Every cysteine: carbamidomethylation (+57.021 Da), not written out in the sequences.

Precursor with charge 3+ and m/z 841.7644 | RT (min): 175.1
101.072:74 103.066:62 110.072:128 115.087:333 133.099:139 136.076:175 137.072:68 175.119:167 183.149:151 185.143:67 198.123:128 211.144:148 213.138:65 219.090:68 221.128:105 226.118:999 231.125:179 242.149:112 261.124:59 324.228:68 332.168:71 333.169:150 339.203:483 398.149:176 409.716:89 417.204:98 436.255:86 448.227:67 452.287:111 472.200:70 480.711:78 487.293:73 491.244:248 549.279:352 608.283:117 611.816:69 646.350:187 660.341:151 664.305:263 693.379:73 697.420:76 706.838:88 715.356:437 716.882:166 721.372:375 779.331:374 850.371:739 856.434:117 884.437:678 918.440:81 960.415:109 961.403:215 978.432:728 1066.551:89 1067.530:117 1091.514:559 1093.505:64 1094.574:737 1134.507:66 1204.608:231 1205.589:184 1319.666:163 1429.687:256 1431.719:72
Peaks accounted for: y1+ +R = 175.119, y3+ +SW = 448.227, y4+ +T = 549.279, y5+ +D = 664.305, y6+ +D = 779.331, y7+ +A = 850.371, y8+ +Q = 978.432, y9+ +L = 1091.514, y10+ +L = 1204.608, y12+ +PQ = 1429.687, y12++ = 715.356, b3+ +MEH = 398.149, b5+ +PL = 608.283, b6+ +L = 721.372, b7+ +Y = 884.437, b8++ +P = 491.244, b9+ +L = 1094.574, b11+ +PQ = 1319.666, b11++ = 660.341, b12++ +L = 716.882, y8-H2O+ = 960.415, y8-NH3+ = 961.403, y8-H2O++ = 480.711, y12-NH3++ = 706.838, a6+ = 693.379, a7+ = 856.434, int. PL-CO = 183.149, int. PQ-CO = 198.123, int. PL = 211.144, int. PQ = 226.118, int. QL = 242.149, int. YP = 261.124, int. PLL = 324.228, int. LPQ = 339.203, int. PLPQ = 436.255, int. LPQL = 452.287, int. PLLY = 487.293, Imm-Q = 101.072, Imm-H = 110.072, Imm-Y = 136.076
Match: MEHPLLYPLPQLLQADDTSWR
Reliability: very high, 99%
Formula: C115H175N29O33S
Mass error: +3.4 ppm
Backbone bonds with an ion: 15 of 20
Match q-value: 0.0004

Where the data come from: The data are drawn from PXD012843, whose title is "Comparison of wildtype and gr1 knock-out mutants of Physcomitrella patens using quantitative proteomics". The material is from Physcomitrium patens. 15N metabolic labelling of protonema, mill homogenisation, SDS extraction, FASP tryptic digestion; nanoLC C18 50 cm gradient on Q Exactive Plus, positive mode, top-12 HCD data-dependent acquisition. Sample conditions: material: protonema; treatment: low light; mixed genotypes: wild type background (plastid roGFP2 sensor line) and gr1 knockout. The proteins had been digested by trypsin. Fragmentation used: HCD.